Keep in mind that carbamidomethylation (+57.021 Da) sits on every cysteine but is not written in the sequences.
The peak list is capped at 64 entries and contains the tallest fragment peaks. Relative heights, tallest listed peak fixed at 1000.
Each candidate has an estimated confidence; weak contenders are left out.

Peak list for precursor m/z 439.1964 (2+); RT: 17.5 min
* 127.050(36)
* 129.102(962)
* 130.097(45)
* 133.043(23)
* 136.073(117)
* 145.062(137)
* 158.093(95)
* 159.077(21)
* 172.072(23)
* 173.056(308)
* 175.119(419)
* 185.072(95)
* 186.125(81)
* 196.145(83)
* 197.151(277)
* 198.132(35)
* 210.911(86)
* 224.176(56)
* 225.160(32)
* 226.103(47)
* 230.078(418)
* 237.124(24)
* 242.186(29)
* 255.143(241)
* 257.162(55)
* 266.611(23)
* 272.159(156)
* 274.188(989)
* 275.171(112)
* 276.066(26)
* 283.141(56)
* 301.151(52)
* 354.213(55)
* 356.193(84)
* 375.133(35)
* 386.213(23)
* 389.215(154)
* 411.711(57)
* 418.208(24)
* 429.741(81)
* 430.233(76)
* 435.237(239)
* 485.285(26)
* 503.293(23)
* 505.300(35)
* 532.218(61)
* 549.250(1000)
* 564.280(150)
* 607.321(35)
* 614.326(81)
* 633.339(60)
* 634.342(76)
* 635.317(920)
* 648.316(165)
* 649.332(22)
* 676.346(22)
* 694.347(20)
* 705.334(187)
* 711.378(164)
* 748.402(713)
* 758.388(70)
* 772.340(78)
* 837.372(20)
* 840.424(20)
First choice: DGGVCDVR (0.99)
PTMs: only the fixed ones
Calculated monoisotopic mass: 876.3760 Da
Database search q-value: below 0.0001
From protein: DNA topoisomerase 4 subunit A (parC, Q57DZ5)
Residues: 714-721
Species: Brucella abortus
Order taken from the database: D1-G2
Annotation: 175.119 is y1, 274.188 is y2, 389.215 is y3, 549.250 is y4, 648.316 is y5, 705.334 is y6, 173.056 is b2, 230.078 is b3, 158.093 is y1-17, 257.162 is y2-17, 532.218 is y4-17, 266.611 is y4-17^2, 145.062 is a2, 276.066 is internal-CD, 375.133 is internal-VCD, 133.043 is imm C(cam)
Likely also present: KLAEYPR (2+), giving 242.186 is b2, 435.237 is y3, 564.280 is y4, 635.317 is y5, 748.402 is y6

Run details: The sample under study is from Brucella abortus. Experimental condition: strain: 104-M; material: cells. Digestion protease: trypsin. The spectra were recorded on Q Exactive.